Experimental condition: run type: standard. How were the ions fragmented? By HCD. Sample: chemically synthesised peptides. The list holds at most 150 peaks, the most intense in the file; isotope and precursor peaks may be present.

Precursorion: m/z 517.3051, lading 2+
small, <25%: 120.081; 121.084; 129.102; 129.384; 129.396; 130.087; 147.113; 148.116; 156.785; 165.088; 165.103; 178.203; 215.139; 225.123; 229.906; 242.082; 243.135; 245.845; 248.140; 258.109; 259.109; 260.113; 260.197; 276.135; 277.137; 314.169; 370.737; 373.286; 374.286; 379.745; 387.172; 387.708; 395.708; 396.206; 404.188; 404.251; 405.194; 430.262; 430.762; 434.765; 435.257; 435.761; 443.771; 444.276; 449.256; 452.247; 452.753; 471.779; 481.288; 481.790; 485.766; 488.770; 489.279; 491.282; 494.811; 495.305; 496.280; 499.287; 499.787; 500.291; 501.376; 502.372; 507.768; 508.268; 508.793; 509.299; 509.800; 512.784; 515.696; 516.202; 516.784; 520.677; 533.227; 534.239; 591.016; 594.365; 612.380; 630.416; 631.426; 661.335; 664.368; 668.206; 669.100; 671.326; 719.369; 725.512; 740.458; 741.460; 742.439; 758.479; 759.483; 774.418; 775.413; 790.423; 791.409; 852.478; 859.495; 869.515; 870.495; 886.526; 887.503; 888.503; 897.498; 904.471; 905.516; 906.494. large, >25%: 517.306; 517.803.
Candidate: FQQEKLLK 99%
Mods: none
Calculated mass: 1032.5968 Da
Error: -1.1 ppm
Share of listed intensity explained: 92%
Backbone bonds with an ion: 7 of 7
Ions assigned:
mz,ion
120.081,immonium F
121.084,immonium F isotope
129.102,y1-H2O
130.087,y1-NH3
147.113,y1
148.116,y1 isotope
248.140,a2
258.109,QE internal
259.109,b2-NH3
260.113,b2-NH3 isotope
260.197,y2
276.135,b2
277.137,b2 isotope
370.737,y6-H2O++
373.286,y3
374.286,y3 isotope
379.745,y6++
387.172,b3-NH3
387.708,b6++
404.188,b3
405.194,b3 isotope
434.765,y7-H2O++
435.257,y7-NH3++
435.761,y7-NH3++ isotope
443.771,y7++
444.276,y7++ isotope
499.287,QEKL internal
501.376,y4
508.793,p-NH3++
509.299,p-NH3++ isotope
509.800,p-NH3++ 2nd isotope
517.306,p++
517.803,p++ isotope
533.227,b4
630.416,y5
661.335,b5
740.458,y6-H2O
741.460,y6-NH3
758.479,y6
759.483,y6 isotope
774.418,b6
869.515,y7-NH3
886.526,y7
887.503,b7
888.503,b7 isotope